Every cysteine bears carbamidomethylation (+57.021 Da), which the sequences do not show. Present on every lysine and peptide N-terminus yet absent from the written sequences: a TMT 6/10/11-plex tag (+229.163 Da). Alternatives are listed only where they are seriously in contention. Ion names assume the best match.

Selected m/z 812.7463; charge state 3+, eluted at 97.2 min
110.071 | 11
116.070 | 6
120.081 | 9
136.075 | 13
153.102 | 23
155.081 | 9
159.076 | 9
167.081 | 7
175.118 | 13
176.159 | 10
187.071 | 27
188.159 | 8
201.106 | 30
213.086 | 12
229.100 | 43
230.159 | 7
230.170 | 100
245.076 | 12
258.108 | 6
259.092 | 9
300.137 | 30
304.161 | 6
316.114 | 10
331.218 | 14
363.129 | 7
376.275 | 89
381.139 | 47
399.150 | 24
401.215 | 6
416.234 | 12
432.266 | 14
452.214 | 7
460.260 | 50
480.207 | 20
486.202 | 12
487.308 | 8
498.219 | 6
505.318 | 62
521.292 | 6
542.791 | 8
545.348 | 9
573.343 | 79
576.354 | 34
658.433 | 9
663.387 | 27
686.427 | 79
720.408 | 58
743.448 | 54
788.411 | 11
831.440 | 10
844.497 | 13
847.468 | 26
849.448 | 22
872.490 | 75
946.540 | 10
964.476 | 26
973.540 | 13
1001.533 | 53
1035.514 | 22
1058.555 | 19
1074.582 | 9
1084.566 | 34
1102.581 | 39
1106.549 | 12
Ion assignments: 159.076 int. SA | 187.071 int. GE | 201.106 int. PM-CO | 229.100 int. PM | 230.170 cleaved tag | 245.076 int. DE | 258.108 int. AAD | 259.092 int. EE | 300.137 int. PMA | 316.114 int. GEE | 331.218 b1+ | 376.275 y1+ | 432.266 a2+ | 460.260 b2+ | 486.202 int. PMAAD | 487.308 y2-H2O+ | 505.318 y2+ | 545.348 a3+ | 573.343 b3+ | 576.354 y3+ | 658.433 a4+ | 663.387 y4+ | 686.427 b4+ | 720.408 y5+ | 743.448 b5+ | 831.440 y6-H2O+ | 844.497 a6+ | 849.448 y6+ | 872.490 b6+ | 964.476 y7+ | 973.540 a7+ | 1001.533 b7+ | 1035.514 y8+ | 1074.582 a8+ | 1084.566 b8-H2O+ | 1102.581 b8+ | 1106.549 y9+
Proposed peptides: {"TELLGEETPMAADEGSAEK": "confident, 99%"}
Modified residues: only the fixed ones
Intensity explained: 78%
Bonds covered: 17 of 18
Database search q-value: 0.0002
Protein match: Histone-lysine N-methyltransferase EHMT1 (EHMT1, Q9H9B1)
Position in protein: 23-41
Species: Homo sapiens
Observed mass: 2435.217 Da

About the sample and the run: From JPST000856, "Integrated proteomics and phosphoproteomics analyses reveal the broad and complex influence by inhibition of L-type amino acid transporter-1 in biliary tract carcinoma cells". The sample was obtained from Homo sapiens. The sample: strain: KKU-213; material: biliary tract cancer cells; extract: whole proteome. Proteins were cut into peptides with trypsin. The spectra were recorded on Q Exactive.